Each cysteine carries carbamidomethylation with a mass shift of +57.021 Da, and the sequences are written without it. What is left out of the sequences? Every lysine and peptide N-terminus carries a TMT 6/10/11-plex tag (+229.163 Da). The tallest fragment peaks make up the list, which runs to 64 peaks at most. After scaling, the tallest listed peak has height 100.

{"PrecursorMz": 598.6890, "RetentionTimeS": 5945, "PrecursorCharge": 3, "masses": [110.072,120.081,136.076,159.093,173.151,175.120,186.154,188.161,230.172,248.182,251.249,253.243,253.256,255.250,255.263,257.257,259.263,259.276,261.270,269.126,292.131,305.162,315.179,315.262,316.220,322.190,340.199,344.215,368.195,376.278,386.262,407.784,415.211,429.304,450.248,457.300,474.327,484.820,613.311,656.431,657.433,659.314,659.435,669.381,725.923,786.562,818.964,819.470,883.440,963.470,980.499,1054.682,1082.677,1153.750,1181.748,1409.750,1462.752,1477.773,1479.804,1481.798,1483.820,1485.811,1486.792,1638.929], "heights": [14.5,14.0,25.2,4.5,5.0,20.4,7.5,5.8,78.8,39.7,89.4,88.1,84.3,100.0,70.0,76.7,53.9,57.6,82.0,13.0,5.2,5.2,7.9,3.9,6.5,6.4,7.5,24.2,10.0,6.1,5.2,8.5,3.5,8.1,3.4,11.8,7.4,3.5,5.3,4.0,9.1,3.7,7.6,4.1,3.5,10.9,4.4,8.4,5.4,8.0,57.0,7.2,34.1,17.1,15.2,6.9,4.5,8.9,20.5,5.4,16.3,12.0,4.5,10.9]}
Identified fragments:
| m/z | ion |
|---|---|
| 120.081 | imm(F) |
| 136.076 | imm(Y) |
| 175.120 | y1 |
| 230.172 | tag ion |
| 269.126 | internal PGN |
| 305.162 | y2-NH3 |
| 316.220 | a1 |
| 322.190 | y2 |
| 344.215 | b1 |
| 368.195 | internal PGNV |
| 407.784 | b3^2 |
| 429.304 | a2 |
| 450.248 | y3 |
| 457.300 | b2 |
| 484.820 | b5^2 |
| 613.311 | y4 |
| 659.314 | internal PGNVYQ |
| 669.381 | y9^2 |
| 725.923 | y10^2 |
| 786.562 | a3 |
| 883.440 | y7 |
| 963.470 | y8-NH3 |
| 980.499 | y8 |
| 1054.682 | a6 |
| 1082.677 | b6 |
| 1153.750 | a7 |
| 1181.748 | b7 |
Interpretation: NLKPGNVYQFR, 0.99
Precursor error: +5.4 ppm
Species: Mytilus galloprovincialis

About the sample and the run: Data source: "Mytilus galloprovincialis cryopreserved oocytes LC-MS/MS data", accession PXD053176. The biological material was derived from Mytilus galloprovincialis. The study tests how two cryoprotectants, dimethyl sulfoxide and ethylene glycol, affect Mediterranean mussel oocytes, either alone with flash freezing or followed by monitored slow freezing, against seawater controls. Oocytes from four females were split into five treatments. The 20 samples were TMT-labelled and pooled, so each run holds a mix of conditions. Conditions of this sample: material: oocytes; multiplexed conditions: seawater control, DMSO 1.5 M, ethylene glycol 1.5 M, each cryoprotectant with flash freezing or monitored slow freezing; fraction: 8. Proteins were digested with trypsin. Spectra from LTQ Orbitrap Elite.